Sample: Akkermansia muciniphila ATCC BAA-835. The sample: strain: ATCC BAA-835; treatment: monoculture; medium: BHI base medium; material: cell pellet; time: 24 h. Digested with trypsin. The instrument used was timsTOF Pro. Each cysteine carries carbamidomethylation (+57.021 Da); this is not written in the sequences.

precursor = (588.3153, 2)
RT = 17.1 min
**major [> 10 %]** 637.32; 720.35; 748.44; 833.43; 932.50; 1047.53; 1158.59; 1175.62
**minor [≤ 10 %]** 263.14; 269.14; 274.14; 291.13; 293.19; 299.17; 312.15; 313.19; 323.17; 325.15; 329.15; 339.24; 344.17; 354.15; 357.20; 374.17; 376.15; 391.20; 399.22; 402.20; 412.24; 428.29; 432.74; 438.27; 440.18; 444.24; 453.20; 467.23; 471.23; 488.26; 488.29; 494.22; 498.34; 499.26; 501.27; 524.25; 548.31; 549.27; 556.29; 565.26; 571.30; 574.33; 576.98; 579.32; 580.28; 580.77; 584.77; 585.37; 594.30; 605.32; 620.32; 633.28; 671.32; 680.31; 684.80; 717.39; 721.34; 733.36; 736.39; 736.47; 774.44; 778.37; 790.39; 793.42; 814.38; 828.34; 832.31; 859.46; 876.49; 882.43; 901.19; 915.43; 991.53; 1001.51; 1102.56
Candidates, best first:
#1 KDVLDTLTDR (0.99)
Mods: none
Molecular formula: C49H86N14O19
Theoretical neutral mass: 1174.6194 Da
Mass error: -2.8 ppm
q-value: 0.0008
Precursor neutral mass: 1174.616 Da
Assigned peaks:
b4-H2O: 438.27
b9^2: 501.27
b5: 571.30
y5: 605.32
y6: 720.35
y7: 833.43
y8: 932.50
b9: 1001.51
y9: 1047.53
precursor: 1175.62